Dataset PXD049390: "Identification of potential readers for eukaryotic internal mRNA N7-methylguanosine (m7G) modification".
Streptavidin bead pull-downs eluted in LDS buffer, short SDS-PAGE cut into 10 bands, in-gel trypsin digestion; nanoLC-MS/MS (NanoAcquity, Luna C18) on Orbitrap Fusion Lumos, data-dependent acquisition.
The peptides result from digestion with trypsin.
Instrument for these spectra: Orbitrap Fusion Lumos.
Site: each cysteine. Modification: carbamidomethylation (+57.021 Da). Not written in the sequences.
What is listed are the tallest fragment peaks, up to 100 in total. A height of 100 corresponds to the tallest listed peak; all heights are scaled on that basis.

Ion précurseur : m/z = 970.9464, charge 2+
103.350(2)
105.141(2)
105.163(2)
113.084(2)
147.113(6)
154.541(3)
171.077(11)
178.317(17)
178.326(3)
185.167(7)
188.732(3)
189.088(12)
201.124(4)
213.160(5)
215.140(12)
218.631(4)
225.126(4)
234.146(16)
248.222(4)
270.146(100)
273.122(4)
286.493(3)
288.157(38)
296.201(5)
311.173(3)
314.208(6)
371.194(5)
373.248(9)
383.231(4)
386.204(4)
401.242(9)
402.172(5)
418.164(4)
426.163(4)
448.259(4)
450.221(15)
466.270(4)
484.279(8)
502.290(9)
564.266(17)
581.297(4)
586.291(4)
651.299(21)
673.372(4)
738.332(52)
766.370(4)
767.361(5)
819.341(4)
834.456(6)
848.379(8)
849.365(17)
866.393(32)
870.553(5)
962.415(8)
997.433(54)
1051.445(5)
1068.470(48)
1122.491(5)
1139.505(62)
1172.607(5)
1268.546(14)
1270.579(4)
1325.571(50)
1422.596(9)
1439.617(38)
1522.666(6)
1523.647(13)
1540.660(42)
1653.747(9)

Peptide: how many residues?
19 amino acid residues.

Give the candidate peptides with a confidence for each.
STVLTNGEAAMQSSNSESK (almost certain)

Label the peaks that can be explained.
147.11 = y(1), 171.08 = b(2)-H2O, 185.17 = VL-CO internal, 189.09 = b(2), 201.12 = TV internal, 213.16 = VL internal, 215.14 = LT internal, 234.15 = y(2), 270.15 = b(3)-H2O, 273.12 = TNG internal, 288.16 = b(3), 296.20 = TVL-H2O internal, 314.21 = TVL internal, 373.25 = a(4), 383.23 = b(4)-H2O, 386.20 = LTNG internal, 401.24 = b(4), 450.22 = y(4), 484.28 = b(5)-H2O, 502.29 = b(5), 564.27 = y(5), 651.30 = y(6), 738.33 = y(7), 848.38 = y(8)-H2O, 849.37 = y(8)-NH3, 866.39 = y(8), 997.43 = y(9), 1051.45 = y(10)-NH3, 1068.47 = y(10), 1139.51 = y(11), 1268.55 = y(12), 1325.57 = y(13), 1422.60 = y(14)-NH3, 1439.62 = y(14), 1522.67 = y(15)-H2O, 1523.65 = y(15)-NH3, 1540.66 = y(15), 1653.75 = y(16)